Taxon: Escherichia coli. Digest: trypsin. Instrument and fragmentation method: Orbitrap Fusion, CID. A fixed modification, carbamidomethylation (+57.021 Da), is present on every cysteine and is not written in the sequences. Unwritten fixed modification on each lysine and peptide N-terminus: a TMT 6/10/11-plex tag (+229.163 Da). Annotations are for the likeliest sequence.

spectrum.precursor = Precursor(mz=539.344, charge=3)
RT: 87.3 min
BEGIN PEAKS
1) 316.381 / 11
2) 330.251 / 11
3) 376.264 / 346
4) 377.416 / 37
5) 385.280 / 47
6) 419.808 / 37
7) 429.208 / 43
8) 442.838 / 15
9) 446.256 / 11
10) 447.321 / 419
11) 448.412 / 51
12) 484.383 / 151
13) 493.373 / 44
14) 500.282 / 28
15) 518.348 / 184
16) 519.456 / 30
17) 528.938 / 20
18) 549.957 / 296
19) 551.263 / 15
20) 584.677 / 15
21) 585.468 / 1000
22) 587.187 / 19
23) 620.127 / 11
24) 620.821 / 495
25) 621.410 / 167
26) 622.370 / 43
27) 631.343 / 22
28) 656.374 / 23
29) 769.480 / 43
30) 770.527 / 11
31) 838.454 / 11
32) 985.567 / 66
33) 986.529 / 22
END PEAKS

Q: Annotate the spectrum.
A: y(1) +K at 376.264, y(2) +A at 447.321, y(3) +A at 518.348, b(5) at 769.480, b(7) +SE at 985.567

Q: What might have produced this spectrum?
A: ALEIISELAAK 99%